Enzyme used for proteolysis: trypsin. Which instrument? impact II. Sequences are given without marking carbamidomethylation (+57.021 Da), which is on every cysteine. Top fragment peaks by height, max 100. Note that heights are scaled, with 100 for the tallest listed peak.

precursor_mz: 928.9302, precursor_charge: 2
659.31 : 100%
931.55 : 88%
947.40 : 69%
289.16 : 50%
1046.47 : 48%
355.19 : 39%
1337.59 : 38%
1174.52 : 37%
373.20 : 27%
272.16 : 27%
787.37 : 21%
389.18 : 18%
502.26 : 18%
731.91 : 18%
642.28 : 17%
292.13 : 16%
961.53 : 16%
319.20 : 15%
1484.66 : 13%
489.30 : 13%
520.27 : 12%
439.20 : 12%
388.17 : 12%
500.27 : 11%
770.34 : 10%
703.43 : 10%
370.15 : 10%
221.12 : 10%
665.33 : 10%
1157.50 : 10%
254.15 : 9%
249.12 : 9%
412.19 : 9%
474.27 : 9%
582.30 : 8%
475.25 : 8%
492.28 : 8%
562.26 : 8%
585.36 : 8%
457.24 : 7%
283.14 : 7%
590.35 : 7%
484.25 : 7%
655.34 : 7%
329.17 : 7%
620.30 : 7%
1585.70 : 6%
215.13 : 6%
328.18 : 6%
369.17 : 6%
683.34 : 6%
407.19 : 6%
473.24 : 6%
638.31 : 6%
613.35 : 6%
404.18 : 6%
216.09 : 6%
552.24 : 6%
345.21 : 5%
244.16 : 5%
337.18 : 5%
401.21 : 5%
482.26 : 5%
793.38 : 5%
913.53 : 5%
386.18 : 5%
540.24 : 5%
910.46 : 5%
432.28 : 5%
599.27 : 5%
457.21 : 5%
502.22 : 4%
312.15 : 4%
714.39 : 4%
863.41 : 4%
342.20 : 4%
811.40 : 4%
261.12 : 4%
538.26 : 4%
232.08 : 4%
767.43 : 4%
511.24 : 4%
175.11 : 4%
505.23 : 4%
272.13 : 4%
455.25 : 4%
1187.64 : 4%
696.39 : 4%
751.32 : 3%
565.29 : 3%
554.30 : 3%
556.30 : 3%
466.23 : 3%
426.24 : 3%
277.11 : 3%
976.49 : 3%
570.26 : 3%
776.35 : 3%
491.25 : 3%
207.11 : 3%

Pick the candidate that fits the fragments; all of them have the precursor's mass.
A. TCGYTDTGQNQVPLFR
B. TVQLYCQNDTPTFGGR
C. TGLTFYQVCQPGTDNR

Option C: TGLTFYQVCQPGTDNR. b and y ions matched to peaks: 0 for A, 1 for B and 18 for C.

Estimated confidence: very high, 99%
Marked peaks:
- a3, 244.16
- b3-H2O, 254.15
- b3, 272.16
- int(QPG), 283.14
- y2, 289.16
- int(YQ), 292.13
- a4, 345.21
- b4-H2O, 355.19
- b4, 373.20
- y3-H2O, 386.18
- y3, 404.18
- int(TFY), 412.19
- int(FYQ), 439.20
- a5, 492.28
- b5-H2O, 502.26
- y4, 505.23
- b5, 520.27
- int(FYQV), 538.26
- int(TFYQ), 540.24
- y5, 562.26
- y6-NH3, 642.28
- a6, 655.34
- y6, 659.31
- b6-H2O, 665.33
- b6, 683.34
- y7-NH3, 770.34
- y7, 787.37
- b7-H2O, 793.38
- b7, 811.40
- b8, 910.46
- y8, 947.40
- y9, 1046.47
- y10-NH3, 1157.50
- y10, 1174.52
- y11, 1337.59
- y12, 1484.66
- y13, 1585.70